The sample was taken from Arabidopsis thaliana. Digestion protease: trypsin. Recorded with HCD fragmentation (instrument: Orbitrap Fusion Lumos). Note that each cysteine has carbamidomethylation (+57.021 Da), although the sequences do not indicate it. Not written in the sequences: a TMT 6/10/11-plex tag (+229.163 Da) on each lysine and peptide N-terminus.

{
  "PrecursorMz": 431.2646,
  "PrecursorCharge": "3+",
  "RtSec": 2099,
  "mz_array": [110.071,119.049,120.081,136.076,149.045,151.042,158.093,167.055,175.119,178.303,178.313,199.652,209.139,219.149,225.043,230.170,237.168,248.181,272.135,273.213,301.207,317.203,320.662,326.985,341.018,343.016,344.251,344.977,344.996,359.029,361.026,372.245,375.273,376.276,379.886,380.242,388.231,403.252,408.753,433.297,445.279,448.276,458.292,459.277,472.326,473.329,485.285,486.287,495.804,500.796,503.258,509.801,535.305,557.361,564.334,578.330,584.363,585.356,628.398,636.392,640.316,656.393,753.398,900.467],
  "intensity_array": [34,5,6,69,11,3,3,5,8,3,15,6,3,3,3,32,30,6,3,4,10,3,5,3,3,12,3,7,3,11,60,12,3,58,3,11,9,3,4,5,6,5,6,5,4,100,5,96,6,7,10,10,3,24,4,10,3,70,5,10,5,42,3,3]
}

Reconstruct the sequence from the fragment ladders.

Precursor m/z 431.2646, charge 3+, neutral mass 1290.772 Da.

y fragments, read from the C-terminus, starting with one water and one proton (19.018):
y1 376.276: +357.258 = K(+229.16)
y2 473.329: +97.053 = P
y3 636.392: +163.063 = Y
MH+ minus the last y ion: 655.39 = residues not identified by this step

b ions in order from the N-terminus, measured from a proton (1.007):
b1 301.207: +300.200 = A with the terminal +229.16
b2 372.245: +71.038 = A
b3 486.287: +114.042 = N
b4 585.356: +99.069 = V
b5 656.393: +71.037 = A
Spacing between the final b ion and MH+ minus water: 617.38 = residues not identified by this step

AANVAYPK is the matched peptide, and its calculated mass is 1290.770 Da.

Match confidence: very strong, 99%
Annotation: y1 (376.276) | y2 (473.329) | y2^2+ (237.168) | y3 (636.392) | b1 (301.207) | b2 (372.245) | b3 (486.287) | b4 (585.356) | b5 (656.393) | a1 (273.213) | a2 (344.251) | a3 (458.292) | a4 (557.361) | a5 (628.398) | imm. Y (136.076) | whole tag (230.170)